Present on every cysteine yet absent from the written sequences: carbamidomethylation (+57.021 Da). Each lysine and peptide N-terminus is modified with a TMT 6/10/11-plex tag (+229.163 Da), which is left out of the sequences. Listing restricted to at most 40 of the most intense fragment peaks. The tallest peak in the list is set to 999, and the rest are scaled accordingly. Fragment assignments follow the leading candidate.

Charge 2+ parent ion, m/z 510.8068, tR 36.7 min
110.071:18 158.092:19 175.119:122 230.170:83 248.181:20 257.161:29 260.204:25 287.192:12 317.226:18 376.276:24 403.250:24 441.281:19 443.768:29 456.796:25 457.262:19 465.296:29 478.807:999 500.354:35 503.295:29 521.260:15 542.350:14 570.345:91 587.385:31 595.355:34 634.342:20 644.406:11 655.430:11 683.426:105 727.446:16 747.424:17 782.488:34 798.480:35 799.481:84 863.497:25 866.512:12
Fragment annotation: 175.12 y(1)+; 500.35 y(4)+; 587.39 y(5)+; 287.19 b(1)+; 521.26 b(3)+; 634.34 b(4)+; 747.42 b(5)+; 158.09 y(1)-NH3+; 257.16 y(2)-NH3+; 457.26 b(3)-CH4SO+; 570.35 b(4)-CH4SO+; 683.43 b(5)-CH4SO+; 478.81 prec-CH4SO++; 230.17 tag ion
Top candidate: GM[Oxidation]SLLVR
Est. probability: 0.90
Mods: oxidation on M2 | Molecular formula: C41[13C]4H82N11[15N]O12S | Calculated mass: 1019.6000 Da | Precursor error: -1.0 ppm | Explained intensity: 75% | Backbone bonds with an ion: 6 of 6 | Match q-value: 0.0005

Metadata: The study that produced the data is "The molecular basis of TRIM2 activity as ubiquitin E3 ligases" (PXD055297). Species listed for the study: Homo sapiens and Mus musculus. Conditions of this sample: method: TMT isobaric labelling, high pH reversed-phase fractionation, nanoLC-MS/MS DDA; fraction: fraction 3. Digestion: trypsin. Spectra were acquired by HCD fragmentation.